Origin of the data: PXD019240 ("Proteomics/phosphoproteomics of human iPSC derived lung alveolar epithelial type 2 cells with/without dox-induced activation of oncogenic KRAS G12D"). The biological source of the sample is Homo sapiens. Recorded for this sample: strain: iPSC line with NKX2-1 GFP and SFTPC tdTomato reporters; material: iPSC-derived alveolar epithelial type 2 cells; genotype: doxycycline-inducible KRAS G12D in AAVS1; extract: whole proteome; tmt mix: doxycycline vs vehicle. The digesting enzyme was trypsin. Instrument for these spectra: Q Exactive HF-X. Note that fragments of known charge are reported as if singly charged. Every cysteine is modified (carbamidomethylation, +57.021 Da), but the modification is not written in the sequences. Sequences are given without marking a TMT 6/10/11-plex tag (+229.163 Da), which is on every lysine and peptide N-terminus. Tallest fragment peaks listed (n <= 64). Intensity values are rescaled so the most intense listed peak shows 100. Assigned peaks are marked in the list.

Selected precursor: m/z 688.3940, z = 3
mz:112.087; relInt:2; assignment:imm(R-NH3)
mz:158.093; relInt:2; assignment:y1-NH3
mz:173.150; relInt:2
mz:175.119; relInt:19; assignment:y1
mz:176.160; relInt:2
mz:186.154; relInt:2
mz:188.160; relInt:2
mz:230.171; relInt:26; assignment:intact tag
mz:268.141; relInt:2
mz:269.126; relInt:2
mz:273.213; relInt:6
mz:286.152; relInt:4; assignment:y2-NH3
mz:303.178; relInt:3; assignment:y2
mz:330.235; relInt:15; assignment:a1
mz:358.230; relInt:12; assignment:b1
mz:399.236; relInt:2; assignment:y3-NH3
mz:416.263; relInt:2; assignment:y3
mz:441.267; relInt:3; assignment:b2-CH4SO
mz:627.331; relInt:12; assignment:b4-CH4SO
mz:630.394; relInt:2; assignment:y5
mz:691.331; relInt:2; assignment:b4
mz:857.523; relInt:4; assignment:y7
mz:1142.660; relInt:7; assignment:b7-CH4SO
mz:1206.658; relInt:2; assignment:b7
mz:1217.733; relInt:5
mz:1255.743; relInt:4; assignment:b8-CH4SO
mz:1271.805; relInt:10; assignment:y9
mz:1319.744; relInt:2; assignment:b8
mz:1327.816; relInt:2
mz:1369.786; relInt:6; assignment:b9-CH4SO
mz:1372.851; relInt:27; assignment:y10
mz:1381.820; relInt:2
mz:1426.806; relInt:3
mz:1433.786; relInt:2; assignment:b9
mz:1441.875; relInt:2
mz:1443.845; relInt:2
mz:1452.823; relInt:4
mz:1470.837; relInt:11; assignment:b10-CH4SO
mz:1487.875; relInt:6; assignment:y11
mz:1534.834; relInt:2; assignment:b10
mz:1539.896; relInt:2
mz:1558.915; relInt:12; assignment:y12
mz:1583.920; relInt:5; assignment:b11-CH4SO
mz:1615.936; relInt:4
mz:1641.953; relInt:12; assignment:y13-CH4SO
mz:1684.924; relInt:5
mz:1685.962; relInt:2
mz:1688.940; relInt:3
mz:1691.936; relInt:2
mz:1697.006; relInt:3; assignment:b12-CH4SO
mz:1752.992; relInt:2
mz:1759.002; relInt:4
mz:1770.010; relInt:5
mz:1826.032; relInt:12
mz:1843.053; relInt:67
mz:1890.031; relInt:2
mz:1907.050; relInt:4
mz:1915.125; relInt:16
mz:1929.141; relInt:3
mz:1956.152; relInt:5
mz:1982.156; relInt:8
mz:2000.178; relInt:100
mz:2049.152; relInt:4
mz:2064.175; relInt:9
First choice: QM(ox)ADTGKLNTLLQR
Estimated probability: 0.99
Other contenders: none
Formula: C82[13C]8H157N23[15N]2O27S
Monoisotopic mass: 2062.1611 Da
Matched intensity: 43%
Bond coverage: 12 of 13
Source protein: Heterogeneous nuclear ribonucleoprotein U (HNRNPU, Q00839)
Residues: 545-558
Protein's organism: Homo sapiens
Neutral mass: 2062.160 Da